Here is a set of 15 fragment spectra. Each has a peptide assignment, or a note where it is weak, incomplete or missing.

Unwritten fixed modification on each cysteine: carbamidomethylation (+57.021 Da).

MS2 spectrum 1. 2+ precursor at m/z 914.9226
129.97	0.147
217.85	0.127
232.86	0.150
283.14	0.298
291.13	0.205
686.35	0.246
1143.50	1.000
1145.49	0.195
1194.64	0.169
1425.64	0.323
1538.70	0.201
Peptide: EAMSADRISTAEYLSAN (confidence 60%)
Peaks accounted for: 291.13: y3; 1425.64: b13; 1538.70: b14

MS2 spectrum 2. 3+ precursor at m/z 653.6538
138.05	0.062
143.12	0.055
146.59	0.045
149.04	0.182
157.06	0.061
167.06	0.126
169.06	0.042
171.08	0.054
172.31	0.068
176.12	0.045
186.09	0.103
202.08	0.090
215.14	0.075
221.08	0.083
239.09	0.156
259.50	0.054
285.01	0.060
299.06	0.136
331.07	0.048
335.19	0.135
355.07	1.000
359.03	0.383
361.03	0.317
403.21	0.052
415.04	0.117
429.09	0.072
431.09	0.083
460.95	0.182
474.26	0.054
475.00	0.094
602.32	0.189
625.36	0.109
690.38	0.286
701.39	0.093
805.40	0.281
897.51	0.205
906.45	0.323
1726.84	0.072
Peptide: SNQGFFTTGLTDGANITSK (confidence 90%)
Molecular formula: C84H131N23O31
Monoisotopic mass: 1957.9381 Da
Peaks accounted for: 202.08: b2; 335.19: y3; 690.38: y7; 805.40: y8; 906.45: y9

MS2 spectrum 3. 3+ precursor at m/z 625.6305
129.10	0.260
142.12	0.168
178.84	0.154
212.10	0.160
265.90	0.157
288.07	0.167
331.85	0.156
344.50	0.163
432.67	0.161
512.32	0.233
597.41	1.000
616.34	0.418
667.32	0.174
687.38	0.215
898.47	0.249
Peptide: WQDQYGAGAPNASGVPTR (confidence 60%)
Peaks accounted for: 616.34: y6; 687.38: y7; 898.47: y9

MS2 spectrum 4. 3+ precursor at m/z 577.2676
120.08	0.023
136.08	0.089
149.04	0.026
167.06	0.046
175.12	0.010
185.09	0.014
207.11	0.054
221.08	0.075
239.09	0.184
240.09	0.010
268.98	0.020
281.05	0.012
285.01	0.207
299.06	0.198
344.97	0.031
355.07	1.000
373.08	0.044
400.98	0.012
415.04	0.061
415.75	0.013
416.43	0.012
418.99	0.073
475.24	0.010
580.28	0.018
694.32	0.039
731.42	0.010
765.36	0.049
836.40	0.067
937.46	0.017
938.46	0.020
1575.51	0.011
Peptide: YAQTNNTTAANNQYR (confidence 90%)
Molecular formula: C71H108N24O27
Monoisotopic mass: 1728.7816 Da
Peaks accounted for: 136.08: imm. Y; 175.12: y1; 207.11: a2; 580.28: y4; 694.32: y5; 765.36: y6; 836.40: y7; 937.46: y8; 938.46: y8+i

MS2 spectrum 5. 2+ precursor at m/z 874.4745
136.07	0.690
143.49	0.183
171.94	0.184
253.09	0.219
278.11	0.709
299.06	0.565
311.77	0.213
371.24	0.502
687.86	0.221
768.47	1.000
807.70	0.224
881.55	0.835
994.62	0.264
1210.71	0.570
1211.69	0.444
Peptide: YNIM(ox)SEILGVQIPVR (confidence 90%)
Molecular formula: C78H130N20O23S
Monoisotopic mass: 1746.9338 Da
Peaks accounted for: 136.07: imm. Y; 278.11: b2; 371.24: y3; 768.47: y7; 881.55: y8; 994.62: y9; 1210.71: y11

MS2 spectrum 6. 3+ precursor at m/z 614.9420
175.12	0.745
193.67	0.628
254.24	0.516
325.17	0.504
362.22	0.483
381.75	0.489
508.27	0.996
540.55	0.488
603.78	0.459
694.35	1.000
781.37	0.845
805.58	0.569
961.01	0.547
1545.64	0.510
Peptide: SM(ox)ENVAGEDLSWFWR (confidence 90%)
Molecular formula: C82H115N21O26S
Monoisotopic mass: 1841.8043 Da
Peaks accounted for: 175.12: y1; 508.27: y3; 694.35: y4; 781.37: y5

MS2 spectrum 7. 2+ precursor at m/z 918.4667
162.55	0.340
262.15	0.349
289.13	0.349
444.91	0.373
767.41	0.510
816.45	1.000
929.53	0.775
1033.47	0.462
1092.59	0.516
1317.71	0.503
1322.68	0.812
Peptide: SSEPLTEYLSEGPTVVK (confidence 90%)
Molecular formula: C81H130N18O30
Monoisotopic mass: 1834.9200 Da
Peaks accounted for: 816.45: y8; 929.53: y9; 1092.59: y10; 1322.68: y12

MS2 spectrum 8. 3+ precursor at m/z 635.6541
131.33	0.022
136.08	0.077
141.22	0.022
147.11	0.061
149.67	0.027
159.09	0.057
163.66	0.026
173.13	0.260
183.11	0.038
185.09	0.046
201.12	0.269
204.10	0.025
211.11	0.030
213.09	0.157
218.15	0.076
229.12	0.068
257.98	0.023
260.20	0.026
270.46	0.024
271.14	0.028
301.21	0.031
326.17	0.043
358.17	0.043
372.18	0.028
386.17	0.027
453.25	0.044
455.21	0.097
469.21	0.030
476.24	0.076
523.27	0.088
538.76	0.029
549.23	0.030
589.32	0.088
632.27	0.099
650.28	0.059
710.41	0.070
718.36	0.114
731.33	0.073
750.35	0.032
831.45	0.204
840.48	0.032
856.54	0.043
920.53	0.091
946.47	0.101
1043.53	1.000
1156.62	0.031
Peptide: TVYDGGGVLPDIELEEAK (confidence 99%)
Molecular formula: C84H133N19O31
Monoisotopic mass: 1903.9415 Da
Peaks accounted for: 136.08: imm. Y; 147.11: y1; 173.13: a2; 183.11: b2-H2O; 185.09: PD-CO internal; 201.12: b2; 213.09: PD internal; 218.15: y2; 229.12: DI internal; 271.14: GGGV internal; 326.17: LPD internal; 455.21: PDIE internal; 476.24: y4; 589.32: y5; 632.27: b7-H2O; 650.28: b7; 718.36: y6; 731.33: b8-H2O; 831.45: y7; 946.47: y8; 1043.53: y9; 1156.62: y10

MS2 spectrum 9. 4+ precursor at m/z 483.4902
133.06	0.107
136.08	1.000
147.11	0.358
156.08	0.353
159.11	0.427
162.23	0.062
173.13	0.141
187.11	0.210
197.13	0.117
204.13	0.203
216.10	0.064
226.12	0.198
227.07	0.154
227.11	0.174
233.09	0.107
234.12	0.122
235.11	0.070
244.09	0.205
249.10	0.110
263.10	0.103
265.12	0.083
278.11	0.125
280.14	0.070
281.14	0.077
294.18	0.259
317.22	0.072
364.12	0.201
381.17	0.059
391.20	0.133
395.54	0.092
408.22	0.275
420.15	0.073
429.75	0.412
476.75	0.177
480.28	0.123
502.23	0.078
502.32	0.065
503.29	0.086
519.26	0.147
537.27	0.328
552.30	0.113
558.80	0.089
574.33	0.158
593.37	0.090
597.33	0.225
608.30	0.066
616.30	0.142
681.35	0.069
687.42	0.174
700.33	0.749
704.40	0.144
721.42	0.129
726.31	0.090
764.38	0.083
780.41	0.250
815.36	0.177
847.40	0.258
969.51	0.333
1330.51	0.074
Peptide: KM(ox)VGKPSPQFDYENFK (confidence 90%)
Molecular formula: C88H131N21O26S
Monoisotopic mass: 1929.9295 Da
Peaks accounted for: 136.08: imm. Y; 147.11: y1; 294.18: y2; 391.20: y3-NH3; 408.22: y3; 476.75: b9-NH3²⁺; 519.26: y4-H2O; 537.27: y4; 558.80: b10²⁺; 616.30: b11²⁺; 700.33: y5; 815.36: y6; 969.51: b9

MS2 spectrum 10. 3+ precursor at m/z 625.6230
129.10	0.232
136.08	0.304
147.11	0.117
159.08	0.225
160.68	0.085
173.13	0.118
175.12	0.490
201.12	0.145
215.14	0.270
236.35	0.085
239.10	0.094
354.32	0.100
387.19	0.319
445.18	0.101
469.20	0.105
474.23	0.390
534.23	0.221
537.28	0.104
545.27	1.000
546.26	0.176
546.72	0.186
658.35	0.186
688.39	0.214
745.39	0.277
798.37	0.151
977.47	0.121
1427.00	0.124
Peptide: ASIDM(ox)PGQGEGASLASPDR (confidence 90%)
Molecular formula: C75H123N23O31S
Monoisotopic mass: 1873.8476 Da
Peaks accounted for: 159.08: b2; 173.13: SI-CO internal; 175.12: y1; 201.12: SI internal; 387.19: b4; 469.20: PGQGE internal; 474.23: y4; 534.23: b5; 545.27: y5; 658.35: y6; 745.39: y7

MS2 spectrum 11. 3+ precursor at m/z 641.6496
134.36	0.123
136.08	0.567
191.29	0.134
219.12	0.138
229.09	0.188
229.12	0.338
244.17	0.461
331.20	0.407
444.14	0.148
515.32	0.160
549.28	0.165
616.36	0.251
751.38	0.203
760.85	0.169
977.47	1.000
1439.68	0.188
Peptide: LDTVEGTEGYNQTALSPK (confidence 90%)
Molecular formula: C82H131N21O32
Monoisotopic mass: 1921.9269 Da
Peaks accounted for: 136.08: imm. Y; 229.12: b2; 244.17: y2; 331.20: y3; 515.32: y5; 616.36: y6

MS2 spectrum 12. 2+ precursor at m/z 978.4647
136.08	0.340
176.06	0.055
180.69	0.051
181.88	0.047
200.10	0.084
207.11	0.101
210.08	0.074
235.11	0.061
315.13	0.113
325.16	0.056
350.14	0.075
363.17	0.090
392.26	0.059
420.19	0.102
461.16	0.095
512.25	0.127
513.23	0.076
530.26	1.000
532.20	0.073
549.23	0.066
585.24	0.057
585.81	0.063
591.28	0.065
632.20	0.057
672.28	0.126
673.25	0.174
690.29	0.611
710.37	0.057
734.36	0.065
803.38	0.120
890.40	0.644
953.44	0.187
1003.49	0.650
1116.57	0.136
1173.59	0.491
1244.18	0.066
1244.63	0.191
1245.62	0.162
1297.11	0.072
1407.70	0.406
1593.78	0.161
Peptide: YAQGEYAGIISICPNDGK (confidence 99%)
Molecular formula: C85H130N22O29S
Monoisotopic mass: 1954.9095 Da
Peaks accounted for: 136.08: imm. Y; 200.10: AQ internal; 207.11: a2; 235.11: b2; 315.13: QGE internal; 350.14: GEY internal; 363.17: b3; 420.19: b4; 512.25: y5-H2O; 513.23: y5-NH3; 530.26: y5; 532.20: b5-NH3; 549.23: b5; 672.28: y6-H2O; 673.25: y6-NH3; 690.29: y6; 803.38: y7; 890.40: y8; 953.44: b9; 1003.49: y9; 1116.57: y10; 1173.59: y11; 1244.63: y12; 1407.70: y13

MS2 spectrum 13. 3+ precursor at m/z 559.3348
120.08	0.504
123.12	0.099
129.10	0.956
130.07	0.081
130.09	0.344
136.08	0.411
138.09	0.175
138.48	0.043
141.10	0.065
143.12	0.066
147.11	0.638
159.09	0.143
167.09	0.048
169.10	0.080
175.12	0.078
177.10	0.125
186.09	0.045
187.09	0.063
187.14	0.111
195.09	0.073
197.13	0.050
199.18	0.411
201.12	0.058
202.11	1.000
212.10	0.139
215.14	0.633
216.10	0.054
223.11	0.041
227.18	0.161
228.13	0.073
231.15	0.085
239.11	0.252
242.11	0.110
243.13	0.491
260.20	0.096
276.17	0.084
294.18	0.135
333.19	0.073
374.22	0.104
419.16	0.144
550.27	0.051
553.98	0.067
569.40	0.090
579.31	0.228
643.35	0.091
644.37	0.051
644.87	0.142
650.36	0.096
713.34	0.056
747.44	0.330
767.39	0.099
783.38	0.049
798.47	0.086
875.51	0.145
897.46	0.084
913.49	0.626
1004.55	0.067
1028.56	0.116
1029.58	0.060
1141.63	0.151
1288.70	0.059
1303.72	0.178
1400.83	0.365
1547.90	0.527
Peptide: KFIGLRPNFETLIK (confidence 90%)
Molecular formula: C80H130N20O19
Monoisotopic mass: 1674.9821 Da
Peaks accounted for: 120.08: imm. F; 129.10: y1-H2O; 130.09: y1-NH3; 147.11: y1; 187.14: y3²⁺; 260.20: y2; 276.17: b2; 643.35: b11-H2O²⁺; 644.37: y11²⁺; 1303.72: b11; 1400.83: y12; 1547.90: y13

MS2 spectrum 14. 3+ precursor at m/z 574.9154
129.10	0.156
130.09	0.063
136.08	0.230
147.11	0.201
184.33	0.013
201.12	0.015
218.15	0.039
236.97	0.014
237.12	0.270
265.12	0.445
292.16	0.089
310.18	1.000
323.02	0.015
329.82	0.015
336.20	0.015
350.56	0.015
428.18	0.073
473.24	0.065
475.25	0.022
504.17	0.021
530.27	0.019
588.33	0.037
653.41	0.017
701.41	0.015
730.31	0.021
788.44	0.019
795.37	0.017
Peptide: ADM(ox)TSTQIEYSAM(ox)SR (confidence 60%)
Peaks accounted for: 136.08: imm. Y; 504.17: b5-H2O; 730.31: y6; 795.37: y7-CH4SO

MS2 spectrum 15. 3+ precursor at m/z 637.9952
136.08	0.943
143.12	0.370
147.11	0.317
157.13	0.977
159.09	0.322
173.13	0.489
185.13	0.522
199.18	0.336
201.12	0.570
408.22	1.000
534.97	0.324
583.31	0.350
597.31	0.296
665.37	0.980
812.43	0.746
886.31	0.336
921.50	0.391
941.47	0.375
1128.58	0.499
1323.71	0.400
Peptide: DLKPESSTLEFGTVFNK (confidence 90%)
Molecular formula: C86H134N20O29
Monoisotopic mass: 1910.9626 Da
Peaks accounted for: 147.11: y1; 201.12: a2; 408.22: y3; 583.31: b5; 665.37: y6; 812.43: y7; 941.47: y8

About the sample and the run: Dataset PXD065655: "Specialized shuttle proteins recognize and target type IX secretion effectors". Sampled organism(s): Flavobacterium johnsoniae. Proteolysis was carried out with trypsin. Source instrument: Q Exactive Plus. Peaks come from MaxQuant's processed lists, in which most multiply charged fragments are given as 1+.